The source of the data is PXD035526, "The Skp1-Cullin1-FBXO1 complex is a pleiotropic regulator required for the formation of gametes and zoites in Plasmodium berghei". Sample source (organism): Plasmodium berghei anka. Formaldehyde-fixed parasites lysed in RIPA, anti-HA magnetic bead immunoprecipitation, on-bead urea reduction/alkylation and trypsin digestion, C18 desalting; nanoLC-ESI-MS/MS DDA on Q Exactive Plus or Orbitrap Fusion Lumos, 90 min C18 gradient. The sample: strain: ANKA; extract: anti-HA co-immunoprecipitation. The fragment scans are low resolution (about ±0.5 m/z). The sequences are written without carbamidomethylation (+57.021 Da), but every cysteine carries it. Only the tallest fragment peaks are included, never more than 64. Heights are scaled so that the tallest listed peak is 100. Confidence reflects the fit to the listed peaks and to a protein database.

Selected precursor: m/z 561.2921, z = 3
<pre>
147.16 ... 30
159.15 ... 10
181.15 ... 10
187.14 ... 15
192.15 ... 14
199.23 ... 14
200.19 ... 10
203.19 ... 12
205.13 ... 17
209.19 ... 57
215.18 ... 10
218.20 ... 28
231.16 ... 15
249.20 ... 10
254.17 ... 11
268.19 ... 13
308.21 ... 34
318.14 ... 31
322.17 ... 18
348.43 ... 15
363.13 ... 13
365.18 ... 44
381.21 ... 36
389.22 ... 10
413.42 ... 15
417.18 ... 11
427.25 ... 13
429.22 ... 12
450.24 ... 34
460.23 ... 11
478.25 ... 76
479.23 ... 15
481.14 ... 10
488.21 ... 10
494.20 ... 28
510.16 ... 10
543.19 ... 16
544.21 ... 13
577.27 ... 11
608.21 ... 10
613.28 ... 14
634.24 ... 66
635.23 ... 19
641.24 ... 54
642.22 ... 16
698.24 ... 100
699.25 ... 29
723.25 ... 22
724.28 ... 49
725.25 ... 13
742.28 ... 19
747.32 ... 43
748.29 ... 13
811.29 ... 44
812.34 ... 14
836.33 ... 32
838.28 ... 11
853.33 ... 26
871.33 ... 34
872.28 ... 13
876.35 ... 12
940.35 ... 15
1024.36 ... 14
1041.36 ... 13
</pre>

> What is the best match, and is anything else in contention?
  AHVGIYTELGM[+15.9949]LYAK [0.99]

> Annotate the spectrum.
y1 at 147.16, a2 at 181.15, b2 at 209.19, y2 at 218.20, b3 at 308.21, b4 at 365.18, y3 at 381.21, b8-H2O++ at 427.25, b5-H2O at 460.23, b5 at 478.25, b5 13C at 479.23, y4 at 494.20, y5 or b6 at 641.24, y6 at 698.24, y6 13C at 699.25, b7 at 742.28, y7 at 811.29, y7 13C at 812.34, b8 at 871.33, b8 13C at 872.28, y8 at 940.35, y9 or b10 at 1041.36

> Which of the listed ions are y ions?
y1, y2, y3, y4, y6, y7 and y8.

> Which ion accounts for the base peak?
The peak at m/z 698.24 belongs to y6, i.e. the last 6 residues (GMLYAK), charge 1+.

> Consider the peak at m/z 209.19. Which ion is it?
m/z 209.19 is b2: the first 2 residues (AH), charge 1+.

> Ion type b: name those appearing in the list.
b2, b3, b4, b5, b7 and b8.